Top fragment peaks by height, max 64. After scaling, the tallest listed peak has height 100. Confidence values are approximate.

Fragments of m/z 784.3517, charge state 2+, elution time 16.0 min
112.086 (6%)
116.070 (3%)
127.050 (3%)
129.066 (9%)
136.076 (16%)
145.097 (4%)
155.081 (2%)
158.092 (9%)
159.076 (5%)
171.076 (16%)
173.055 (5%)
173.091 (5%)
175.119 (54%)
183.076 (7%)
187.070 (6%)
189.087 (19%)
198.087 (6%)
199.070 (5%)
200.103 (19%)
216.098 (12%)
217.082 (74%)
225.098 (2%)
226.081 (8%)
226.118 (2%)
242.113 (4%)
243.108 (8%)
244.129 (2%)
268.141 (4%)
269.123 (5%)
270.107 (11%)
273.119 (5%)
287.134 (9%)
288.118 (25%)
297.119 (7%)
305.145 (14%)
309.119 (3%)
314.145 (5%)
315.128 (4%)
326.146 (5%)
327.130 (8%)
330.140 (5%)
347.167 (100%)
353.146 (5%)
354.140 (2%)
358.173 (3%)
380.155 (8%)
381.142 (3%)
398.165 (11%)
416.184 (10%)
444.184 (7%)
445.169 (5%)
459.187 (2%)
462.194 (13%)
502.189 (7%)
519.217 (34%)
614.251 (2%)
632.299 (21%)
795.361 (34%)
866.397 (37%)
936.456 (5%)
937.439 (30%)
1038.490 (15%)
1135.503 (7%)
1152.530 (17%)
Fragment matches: no assignments
ID: no confident match
Observed mass: 1566.689 Da

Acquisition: The peptides result from digestion with trypsin. Fragmentation technique: HCD.